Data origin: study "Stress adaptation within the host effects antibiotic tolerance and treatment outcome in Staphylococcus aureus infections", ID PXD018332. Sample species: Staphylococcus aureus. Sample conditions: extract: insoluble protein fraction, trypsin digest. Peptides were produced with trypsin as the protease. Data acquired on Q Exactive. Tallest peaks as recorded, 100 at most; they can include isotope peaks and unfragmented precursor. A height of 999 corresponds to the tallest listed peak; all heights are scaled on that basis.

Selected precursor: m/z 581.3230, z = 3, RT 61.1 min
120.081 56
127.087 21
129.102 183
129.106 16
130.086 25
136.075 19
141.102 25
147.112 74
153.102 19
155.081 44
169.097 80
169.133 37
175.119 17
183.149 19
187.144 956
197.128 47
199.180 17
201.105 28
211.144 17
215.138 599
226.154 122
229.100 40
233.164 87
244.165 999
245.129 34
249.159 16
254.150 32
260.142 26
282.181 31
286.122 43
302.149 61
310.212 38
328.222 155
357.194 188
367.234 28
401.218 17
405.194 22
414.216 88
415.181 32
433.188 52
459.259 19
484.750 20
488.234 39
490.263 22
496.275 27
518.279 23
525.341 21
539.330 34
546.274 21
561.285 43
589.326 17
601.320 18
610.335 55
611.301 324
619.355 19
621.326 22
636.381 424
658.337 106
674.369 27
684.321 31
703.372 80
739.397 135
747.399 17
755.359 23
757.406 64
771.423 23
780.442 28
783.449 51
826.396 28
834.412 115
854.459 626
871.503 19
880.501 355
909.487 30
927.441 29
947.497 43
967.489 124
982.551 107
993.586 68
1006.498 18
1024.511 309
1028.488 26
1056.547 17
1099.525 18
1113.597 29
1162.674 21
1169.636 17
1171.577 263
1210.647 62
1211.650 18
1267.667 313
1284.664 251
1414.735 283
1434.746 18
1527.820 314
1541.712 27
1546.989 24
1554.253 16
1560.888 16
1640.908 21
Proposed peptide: TLLFGPMKPVGLEDPK (99%)
Elemental formula: C81H132N18O22S
Precursor error: -0.7 ppm
Intensity explained: 67%
Bonds covered: 14 of 15
Taxon: Staphylococcus aureus
Measured neutral mass: 1740.947 Da
Fragment ions: 120.081 imm F; 127.087 GP-28 internal; 129.102 y1-18; 130.086 y1-17; 147.112 y1; 155.081 GP internal; 187.144 a2; 197.128 b2-18; 201.105 PM-28 internal; 215.138 b2; 226.154 y2-18; 229.100 PM internal; 244.165 y2; 254.150 PVG internal; 260.142 MK internal; 286.122 GPM internal; 302.149 FGP internal; 310.212 b3-18; 328.222 b3; 357.194 PMK internal; 367.234 PVGL internal; 414.216 GPMK internal; 415.181 GLED internal; 433.188 FGPM internal; 488.234 y4; 496.275 PVGLE internal; 601.320 y5; 610.335 PMKPVG internal; 611.301 PVGLED internal; 619.355 b12-17^2; 658.337 y6; 739.397 y7-18; 757.406 y7; 854.459 y8; 982.551 y9; 1113.597 y10; 1210.647 y11; 1211.650 y11 13C; 1267.667 y12; 1414.735 y13; 1527.820 y14; 1640.908 y15